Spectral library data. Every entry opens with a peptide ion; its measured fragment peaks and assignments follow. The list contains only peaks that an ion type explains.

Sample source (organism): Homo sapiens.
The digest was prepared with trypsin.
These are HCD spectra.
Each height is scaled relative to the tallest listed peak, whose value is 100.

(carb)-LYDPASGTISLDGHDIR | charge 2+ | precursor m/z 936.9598
129.102 44% [a1]
136.076 50% [imm(Y)]
141.102 15% [int PA-CO]
157.097 36% [b1]
169.097 26% [int PA]
175.119 22% [y1]
185.092 6% [int DP-CO]
213.087 10% [int DP]
251.103 6% [int YD-CO]
256.129 21% [int PAS]
279.097 15% [int YD]
284.124 12% [int DPA]
288.203 100% [y2]
313.151 6% [int PASG]
320.161 14% [b2]
386.205 9% [y3-NH3]
403.229 10% [y3]
414.198 11% [int PASGT]
435.186 9% [b3]
532.240 12% [b4]
597.311 80% [y5]
635.829 7% [y12++]
671.347 7% [y13++]
710.862 12% [y14-H2O++]
712.338 22% [y6]
719.869 25% [y14++]
825.422 17% [y7]
894.442 8% [y8-H2O]
912.453 84% [y8]
1025.537 35% [y9]
1126.587 20% [y10]
1183.610 41% [y11]
1270.640 51% [y12]
1341.679 23% [y13]
1420.719 8% [y14-H2O]
1438.729 70% [y14]
1553.756 11% [y15]
Posterior probability: 99%

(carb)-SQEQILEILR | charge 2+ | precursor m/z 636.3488
215.139 5% [int LE-CO]
240.097 6% [int QE-H2O]
241.094 25% [b2-H2O]
243.133 6% [int LE]
258.108 13% [int QE]
259.104 9% [b2]
288.202 24% [y2]
371.120 4% [b3-NH3]
386.166 7% [int QEQ]
388.145 18% [b3]
401.286 25% [y3]
433.776 3% [y7-H2O++]
516.204 16% [b4]
530.329 49% [y4]
562.325 14% [y9-H2O++]
629.289 17% [b5]
643.412 100% [y5]
742.370 5% [b6]
756.496 67% [y6]
866.539 4% [y7-H2O]
867.529 9% [y7-NH3]
884.554 56% [y7]
995.585 9% [y8-H2O]
996.576 6% [y8-NH3]
1013.595 66% [y8]
1124.632 6% [y9-NH3]
Posterior probability: 99%

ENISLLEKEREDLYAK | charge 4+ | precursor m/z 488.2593
102.055 21% [a1]
129.102 100% [y1-H2O]
130.086 55% [y1-NH3]
136.076 56% [imm(Y)]
147.113 65% [y1]
200.139 19% [y2-H2O]
201.123 40% [y2-NH3]
218.150 22% [y2]
226.082 17% [b2-H2O]
244.093 9% [b2]
381.213 8% [y3]
576.304 18% [y9++]
640.827 23% [y10++]
697.369 26% [y11++]
Posterior probability: 99%